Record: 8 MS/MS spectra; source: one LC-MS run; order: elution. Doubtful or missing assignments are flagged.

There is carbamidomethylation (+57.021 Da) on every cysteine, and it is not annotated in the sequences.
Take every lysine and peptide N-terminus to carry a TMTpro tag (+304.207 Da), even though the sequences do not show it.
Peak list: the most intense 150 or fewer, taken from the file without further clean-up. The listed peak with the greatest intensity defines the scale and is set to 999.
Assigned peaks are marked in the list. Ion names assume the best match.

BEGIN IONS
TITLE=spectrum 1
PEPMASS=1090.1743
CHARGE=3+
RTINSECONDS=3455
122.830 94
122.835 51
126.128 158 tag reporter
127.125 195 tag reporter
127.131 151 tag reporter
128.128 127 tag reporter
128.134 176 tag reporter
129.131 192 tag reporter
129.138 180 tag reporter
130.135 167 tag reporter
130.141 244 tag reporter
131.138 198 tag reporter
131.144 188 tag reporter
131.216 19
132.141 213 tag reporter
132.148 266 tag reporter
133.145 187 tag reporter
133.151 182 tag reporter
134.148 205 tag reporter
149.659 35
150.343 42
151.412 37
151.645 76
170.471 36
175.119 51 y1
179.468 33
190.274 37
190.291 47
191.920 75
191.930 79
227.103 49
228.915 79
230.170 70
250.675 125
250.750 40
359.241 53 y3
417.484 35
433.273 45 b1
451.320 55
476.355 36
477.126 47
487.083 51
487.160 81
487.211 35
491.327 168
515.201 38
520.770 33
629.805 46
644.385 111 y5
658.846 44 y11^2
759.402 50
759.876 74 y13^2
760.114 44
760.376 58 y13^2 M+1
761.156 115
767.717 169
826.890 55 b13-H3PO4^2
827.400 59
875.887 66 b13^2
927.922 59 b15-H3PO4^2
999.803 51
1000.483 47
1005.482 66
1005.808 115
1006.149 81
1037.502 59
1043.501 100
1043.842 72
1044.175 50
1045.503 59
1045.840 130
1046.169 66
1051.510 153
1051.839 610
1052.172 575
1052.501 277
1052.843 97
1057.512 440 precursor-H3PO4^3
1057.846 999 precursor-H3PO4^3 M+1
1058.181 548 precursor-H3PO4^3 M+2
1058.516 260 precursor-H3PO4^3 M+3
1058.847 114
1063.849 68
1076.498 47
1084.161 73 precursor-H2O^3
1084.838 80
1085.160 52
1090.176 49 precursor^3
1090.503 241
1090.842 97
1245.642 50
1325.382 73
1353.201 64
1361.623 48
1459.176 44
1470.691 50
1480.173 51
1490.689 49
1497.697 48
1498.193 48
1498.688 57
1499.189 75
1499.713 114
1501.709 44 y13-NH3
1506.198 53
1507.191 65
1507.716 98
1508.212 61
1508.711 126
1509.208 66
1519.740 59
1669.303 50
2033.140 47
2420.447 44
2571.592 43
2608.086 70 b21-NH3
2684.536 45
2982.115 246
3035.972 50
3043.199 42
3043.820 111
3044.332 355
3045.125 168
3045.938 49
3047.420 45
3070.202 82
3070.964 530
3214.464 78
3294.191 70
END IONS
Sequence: QGS(ph)AESYTSRPSDSDVSLEEDREALR
ID confidence: possible
Other candidates: QGSAES(ph)YTSRPSDSDVSLEEDREALR, unlikely; QGSAESYTS(ph)RPSDSDVSLEEDREALR, unlikely
Too few site-determining ions to place the modification firmly.

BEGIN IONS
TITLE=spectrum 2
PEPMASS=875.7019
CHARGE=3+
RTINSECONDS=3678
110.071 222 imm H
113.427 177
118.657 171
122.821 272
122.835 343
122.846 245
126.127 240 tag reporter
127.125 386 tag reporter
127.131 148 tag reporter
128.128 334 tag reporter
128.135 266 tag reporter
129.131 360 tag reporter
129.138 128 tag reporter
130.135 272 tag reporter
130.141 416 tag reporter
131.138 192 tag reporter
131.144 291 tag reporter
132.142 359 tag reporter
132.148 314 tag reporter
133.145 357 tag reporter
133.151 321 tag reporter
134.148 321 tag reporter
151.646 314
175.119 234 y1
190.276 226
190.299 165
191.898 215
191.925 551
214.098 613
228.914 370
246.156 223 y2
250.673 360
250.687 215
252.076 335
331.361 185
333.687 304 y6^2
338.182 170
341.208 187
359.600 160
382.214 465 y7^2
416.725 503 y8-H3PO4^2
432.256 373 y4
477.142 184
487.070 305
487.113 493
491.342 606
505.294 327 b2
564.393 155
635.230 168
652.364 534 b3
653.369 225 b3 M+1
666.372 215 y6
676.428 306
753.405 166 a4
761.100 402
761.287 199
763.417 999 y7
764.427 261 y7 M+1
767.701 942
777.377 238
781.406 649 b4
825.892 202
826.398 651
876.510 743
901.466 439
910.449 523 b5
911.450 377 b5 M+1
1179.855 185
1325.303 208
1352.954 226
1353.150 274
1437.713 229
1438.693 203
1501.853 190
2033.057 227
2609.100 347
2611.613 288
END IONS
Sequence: EAFEEM(ox)EGTS(ph)PSS(ph)PPHSVAR
ID confidence: possible
Other candidates: EAFEEM(ox)EGTSPS(ph)S(ph)PPHSVAR, unlikely; EAFEEM(ox)EGT(ph)SPSS(ph)PPHSVAR, unlikely
Too few site-determining ions to place the modification firmly.

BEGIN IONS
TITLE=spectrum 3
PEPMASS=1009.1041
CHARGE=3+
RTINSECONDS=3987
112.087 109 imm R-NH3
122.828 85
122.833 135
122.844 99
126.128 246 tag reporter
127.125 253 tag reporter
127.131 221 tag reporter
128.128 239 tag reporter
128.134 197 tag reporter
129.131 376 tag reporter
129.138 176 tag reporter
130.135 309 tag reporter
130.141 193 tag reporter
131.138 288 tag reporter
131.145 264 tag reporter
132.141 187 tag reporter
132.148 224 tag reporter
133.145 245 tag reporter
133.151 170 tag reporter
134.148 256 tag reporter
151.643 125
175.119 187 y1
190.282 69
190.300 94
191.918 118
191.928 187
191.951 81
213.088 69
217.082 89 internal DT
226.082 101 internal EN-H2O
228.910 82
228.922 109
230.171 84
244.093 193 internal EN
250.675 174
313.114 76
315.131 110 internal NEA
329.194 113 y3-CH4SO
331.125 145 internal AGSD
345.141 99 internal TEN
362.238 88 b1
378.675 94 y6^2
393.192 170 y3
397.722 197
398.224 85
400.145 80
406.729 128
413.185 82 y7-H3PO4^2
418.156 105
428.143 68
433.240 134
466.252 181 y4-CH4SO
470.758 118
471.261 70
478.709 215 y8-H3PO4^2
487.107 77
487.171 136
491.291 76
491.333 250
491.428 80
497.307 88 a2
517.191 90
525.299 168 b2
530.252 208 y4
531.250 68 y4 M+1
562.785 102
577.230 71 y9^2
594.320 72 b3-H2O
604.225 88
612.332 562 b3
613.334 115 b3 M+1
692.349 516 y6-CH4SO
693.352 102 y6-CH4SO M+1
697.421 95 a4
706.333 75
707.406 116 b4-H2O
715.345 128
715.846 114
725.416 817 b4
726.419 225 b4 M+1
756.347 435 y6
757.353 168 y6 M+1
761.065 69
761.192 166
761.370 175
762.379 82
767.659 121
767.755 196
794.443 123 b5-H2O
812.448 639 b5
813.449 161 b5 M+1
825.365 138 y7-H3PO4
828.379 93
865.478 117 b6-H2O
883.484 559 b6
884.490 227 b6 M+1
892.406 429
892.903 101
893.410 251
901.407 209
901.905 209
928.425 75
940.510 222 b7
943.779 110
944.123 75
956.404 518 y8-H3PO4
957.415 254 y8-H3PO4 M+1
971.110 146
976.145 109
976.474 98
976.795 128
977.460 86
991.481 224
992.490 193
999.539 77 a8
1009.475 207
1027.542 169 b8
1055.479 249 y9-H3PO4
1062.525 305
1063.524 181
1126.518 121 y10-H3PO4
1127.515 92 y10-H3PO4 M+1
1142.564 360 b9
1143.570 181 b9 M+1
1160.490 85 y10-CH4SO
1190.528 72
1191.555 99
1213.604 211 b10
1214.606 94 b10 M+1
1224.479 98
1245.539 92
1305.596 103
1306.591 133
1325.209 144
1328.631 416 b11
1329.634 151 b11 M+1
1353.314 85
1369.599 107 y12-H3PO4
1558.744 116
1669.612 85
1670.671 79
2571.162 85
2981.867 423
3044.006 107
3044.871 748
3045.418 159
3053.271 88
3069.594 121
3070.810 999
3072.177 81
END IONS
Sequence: GYSISAGSDADTENEAVMS(ph)PEHAM(ox)R
ID confidence: confident
Other candidates: nothing close

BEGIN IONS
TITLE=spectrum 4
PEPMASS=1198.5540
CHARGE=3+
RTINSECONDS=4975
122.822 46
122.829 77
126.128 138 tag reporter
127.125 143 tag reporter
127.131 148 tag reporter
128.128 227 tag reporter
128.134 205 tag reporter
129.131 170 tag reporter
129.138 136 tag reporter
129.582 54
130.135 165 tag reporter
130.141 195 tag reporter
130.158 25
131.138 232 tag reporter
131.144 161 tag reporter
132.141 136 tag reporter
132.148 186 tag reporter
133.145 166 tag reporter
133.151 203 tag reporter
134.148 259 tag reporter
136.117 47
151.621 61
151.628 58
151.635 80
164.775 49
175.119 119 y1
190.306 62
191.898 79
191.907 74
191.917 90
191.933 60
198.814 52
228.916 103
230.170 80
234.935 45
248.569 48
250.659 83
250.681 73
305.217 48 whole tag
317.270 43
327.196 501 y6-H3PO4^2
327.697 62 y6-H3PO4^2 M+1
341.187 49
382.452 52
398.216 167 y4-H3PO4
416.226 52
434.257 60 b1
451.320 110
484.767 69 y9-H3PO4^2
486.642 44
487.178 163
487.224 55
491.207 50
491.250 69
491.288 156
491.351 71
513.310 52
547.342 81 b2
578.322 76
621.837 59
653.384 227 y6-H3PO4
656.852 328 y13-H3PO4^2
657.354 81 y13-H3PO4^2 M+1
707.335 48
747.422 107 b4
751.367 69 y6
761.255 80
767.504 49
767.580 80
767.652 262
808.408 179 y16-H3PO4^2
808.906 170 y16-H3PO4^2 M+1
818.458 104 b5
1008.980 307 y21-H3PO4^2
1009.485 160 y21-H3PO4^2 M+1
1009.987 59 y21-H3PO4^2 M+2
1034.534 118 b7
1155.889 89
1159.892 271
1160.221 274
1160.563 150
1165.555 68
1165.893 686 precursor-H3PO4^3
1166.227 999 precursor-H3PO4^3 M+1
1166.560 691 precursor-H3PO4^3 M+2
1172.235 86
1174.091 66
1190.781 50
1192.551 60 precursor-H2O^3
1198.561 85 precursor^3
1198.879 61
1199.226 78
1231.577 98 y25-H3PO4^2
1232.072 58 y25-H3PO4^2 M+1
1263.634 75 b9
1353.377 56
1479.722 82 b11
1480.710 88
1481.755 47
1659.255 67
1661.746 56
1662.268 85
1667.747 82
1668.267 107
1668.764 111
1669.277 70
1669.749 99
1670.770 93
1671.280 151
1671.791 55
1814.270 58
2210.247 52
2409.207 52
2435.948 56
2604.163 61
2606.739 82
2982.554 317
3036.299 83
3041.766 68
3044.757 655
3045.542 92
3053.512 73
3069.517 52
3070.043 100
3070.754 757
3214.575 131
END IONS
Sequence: ELAEATDTQTDGTGADTSDASSVSLDVRPGS(ph)R
ID confidence: probable
Other candidates: nothing close

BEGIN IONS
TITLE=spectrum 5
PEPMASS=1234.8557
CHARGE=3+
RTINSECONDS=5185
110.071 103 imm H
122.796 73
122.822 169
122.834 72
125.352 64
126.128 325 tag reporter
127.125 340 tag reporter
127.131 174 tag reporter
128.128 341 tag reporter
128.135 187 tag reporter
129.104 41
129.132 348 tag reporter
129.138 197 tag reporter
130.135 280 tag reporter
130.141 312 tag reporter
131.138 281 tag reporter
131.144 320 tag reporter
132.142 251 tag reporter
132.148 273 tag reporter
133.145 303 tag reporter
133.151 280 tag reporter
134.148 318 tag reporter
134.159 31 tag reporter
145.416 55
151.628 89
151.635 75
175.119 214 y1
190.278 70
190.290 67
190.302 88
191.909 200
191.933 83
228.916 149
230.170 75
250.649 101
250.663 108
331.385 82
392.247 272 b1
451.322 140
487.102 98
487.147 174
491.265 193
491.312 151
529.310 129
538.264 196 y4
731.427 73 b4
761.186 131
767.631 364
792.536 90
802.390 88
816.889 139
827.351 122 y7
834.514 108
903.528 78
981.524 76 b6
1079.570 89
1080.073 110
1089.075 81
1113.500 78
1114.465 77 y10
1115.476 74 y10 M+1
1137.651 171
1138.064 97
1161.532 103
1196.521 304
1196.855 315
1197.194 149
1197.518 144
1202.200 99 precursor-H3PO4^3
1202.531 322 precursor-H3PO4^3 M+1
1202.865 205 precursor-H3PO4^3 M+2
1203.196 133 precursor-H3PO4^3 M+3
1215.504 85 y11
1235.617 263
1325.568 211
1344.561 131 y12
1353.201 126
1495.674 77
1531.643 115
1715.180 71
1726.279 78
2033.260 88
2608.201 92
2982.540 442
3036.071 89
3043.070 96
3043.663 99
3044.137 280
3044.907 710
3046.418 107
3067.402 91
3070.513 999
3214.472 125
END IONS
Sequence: SPELSYQNS(ph)SDHANEEWETASESSDFSER
ID confidence: possible
Other candidates: SPELSYQNSS(ph)DHANEEWETASESSDFSER, unlikely
Too few site-determining ions to place the modification firmly.

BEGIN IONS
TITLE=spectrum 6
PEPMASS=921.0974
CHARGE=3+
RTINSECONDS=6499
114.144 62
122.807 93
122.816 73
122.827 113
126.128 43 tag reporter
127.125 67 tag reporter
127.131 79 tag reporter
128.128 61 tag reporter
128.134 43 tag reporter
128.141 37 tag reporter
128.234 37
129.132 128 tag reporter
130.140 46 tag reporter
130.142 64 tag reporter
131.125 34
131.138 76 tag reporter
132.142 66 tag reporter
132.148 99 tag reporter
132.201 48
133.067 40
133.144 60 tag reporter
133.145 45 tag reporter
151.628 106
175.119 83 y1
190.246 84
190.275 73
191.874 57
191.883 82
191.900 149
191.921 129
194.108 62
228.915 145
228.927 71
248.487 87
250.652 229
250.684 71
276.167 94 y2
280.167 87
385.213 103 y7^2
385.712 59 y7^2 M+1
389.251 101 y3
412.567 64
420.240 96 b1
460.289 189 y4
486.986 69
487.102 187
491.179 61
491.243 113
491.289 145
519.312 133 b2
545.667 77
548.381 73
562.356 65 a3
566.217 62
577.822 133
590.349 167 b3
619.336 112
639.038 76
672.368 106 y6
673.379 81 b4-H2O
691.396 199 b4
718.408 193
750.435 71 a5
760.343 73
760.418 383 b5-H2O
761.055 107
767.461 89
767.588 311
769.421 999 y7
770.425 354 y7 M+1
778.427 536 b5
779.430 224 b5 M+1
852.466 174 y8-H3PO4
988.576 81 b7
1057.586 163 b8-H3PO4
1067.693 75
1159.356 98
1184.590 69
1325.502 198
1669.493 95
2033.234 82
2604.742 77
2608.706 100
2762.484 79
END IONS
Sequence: DVATSPIS(ph)PTENNTT(ph)PPDALTR
ID confidence: probable
Other candidates: nothing close

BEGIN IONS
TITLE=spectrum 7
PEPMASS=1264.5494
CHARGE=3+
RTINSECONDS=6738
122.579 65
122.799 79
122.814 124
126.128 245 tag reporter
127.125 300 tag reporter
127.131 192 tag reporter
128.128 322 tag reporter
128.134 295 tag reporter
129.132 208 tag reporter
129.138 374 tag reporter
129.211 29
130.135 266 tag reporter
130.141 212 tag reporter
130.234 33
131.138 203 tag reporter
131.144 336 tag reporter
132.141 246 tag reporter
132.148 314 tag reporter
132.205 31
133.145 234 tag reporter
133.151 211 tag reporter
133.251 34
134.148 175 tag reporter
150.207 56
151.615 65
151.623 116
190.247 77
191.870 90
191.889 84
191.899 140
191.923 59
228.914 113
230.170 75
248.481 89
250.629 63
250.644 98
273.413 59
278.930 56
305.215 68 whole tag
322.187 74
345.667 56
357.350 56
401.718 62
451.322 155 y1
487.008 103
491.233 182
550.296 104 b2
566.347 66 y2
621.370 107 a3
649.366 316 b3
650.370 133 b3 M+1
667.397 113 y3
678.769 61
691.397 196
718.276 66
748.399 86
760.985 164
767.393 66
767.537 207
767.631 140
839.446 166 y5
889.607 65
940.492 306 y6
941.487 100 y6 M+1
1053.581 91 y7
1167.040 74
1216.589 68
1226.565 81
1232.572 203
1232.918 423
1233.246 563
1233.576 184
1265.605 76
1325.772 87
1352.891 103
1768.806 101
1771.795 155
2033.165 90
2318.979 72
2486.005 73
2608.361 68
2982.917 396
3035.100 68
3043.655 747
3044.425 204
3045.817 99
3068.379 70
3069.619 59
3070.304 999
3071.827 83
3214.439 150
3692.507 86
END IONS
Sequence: MNVPET(ph)M(ox)NEVLDM(ox)SDDEGEDAITGDTDK
ID confidence: possible
Other candidates: MNVPETM(ox)NEVLDM(ox)S(ph)DDEGEDAITGDTDK, unlikely
Too few site-determining ions to place the modification firmly.

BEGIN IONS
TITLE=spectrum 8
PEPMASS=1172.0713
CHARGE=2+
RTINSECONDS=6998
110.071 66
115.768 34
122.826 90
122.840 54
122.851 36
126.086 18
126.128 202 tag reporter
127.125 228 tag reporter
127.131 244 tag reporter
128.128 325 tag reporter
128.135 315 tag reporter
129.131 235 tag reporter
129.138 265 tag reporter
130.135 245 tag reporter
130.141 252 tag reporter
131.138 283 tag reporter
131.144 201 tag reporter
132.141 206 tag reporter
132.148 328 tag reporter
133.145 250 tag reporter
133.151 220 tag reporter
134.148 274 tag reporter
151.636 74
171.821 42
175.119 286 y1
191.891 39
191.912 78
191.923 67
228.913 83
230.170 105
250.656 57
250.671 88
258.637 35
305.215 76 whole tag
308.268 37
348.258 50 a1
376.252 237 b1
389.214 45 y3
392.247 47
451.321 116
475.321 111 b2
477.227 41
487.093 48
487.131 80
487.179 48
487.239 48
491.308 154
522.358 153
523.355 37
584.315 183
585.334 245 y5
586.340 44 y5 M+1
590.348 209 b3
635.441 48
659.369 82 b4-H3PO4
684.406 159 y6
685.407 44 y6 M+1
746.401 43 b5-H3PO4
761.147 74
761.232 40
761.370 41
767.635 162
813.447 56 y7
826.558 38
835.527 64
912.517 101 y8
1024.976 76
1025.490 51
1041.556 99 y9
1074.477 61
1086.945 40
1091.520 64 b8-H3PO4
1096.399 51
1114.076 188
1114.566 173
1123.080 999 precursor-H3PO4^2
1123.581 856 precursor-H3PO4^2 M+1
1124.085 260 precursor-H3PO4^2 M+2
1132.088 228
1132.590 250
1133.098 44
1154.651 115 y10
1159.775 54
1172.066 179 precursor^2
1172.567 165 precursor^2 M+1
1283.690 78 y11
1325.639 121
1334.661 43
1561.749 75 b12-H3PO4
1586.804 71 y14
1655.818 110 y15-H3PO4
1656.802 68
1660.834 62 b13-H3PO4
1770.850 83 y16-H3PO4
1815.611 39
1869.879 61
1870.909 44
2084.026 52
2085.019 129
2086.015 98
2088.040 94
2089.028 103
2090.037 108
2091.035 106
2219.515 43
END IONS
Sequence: AVDS(ph)SSEEIEVEVPVVDR
ID confidence: probable
Other candidates: AVDSS(ph)SEEIEVEVPVVDR, unlikely
Too few site-determining ions to place the modification firmly.

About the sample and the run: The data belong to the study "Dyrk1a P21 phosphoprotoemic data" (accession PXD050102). Sample species: Mus musculus. Sample conditions: material: whole brain; time: postnatal day 21; extract: phosphopeptide immunoaffinity enrichment. Enzyme: trypsin. Fragmentation by HCD; spectra measured on Orbitrap Fusion.